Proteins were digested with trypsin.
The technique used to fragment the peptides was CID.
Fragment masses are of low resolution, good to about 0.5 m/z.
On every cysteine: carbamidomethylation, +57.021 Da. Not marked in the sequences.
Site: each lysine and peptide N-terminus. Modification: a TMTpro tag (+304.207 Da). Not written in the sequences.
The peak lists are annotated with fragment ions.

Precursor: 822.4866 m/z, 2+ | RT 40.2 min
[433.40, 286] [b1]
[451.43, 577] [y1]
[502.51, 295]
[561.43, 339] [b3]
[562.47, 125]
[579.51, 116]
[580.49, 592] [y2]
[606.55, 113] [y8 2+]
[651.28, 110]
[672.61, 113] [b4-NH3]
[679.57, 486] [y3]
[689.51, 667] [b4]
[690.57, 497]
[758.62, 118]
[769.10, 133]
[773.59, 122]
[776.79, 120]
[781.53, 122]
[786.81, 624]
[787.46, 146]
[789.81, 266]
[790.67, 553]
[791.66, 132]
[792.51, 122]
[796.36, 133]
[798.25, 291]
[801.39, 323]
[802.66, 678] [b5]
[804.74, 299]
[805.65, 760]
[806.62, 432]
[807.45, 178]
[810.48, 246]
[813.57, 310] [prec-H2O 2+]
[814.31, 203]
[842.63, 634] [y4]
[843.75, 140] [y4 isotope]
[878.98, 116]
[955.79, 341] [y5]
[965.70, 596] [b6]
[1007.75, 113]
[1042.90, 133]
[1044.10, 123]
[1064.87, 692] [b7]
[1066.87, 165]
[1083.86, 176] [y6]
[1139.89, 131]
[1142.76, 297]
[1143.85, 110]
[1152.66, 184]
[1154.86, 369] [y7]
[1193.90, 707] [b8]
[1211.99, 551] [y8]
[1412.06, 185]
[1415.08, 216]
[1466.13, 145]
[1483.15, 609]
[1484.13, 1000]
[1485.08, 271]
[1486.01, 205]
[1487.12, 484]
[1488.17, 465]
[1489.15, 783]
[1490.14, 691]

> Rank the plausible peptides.
QGAQLYVEK
How sure: 99%

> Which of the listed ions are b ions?
b1, b3, b4, b5, b6, b7 and b8.

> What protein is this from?
Ubiquitin carboxyl-terminal hydrolase 24 (USP24, Q9UPU5), residues 809 to 817.

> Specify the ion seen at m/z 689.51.
The peak at m/z 689.51 is assigned to b4, which represents the first 4 residues (QGAQ), charge 1+.